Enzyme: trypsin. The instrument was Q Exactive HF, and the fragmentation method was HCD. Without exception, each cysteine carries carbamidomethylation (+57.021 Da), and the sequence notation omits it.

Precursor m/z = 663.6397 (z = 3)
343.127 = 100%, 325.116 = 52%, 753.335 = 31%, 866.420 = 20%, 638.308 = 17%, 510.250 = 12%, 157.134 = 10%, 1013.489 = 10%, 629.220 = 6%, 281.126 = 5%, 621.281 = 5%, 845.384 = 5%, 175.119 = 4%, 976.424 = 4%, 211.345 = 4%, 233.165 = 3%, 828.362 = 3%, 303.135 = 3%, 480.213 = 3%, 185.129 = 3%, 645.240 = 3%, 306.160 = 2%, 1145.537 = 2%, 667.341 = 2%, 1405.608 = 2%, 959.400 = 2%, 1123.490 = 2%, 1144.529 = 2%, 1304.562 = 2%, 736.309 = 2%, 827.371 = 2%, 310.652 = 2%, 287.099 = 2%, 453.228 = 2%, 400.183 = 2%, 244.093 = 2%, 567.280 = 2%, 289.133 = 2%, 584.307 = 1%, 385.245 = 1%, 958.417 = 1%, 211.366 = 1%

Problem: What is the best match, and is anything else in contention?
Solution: {"AIGDNLTCMFIDQGFMR": "99%"}

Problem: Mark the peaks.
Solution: 157.134 = a2, 175.119 = y1, 185.129 = b2, 244.093 = DQ internal, 287.099 = GDN internal, 289.133 = y2-NH3, 306.160 = y2, 400.183 = IGDN internal, 453.228 = y3, 510.250 = y4, 567.280 = b6-NH3, 584.307 = b6, 621.281 = y5-NH3, 638.308 = y5, 667.341 = b7-H2O, 736.309 = y6-NH3, 753.335 = y6, 827.371 = b8-H2O, 828.362 = b8-NH3, 845.384 = b8, 866.420 = y7, 958.417 = b9-H2O, 959.400 = b9-NH3, 976.424 = b9, 1013.489 = y8, 1123.490 = b10, 1144.529 = y9, 1145.537 = y9 M+1, 1304.562 = y10, 1405.608 = y11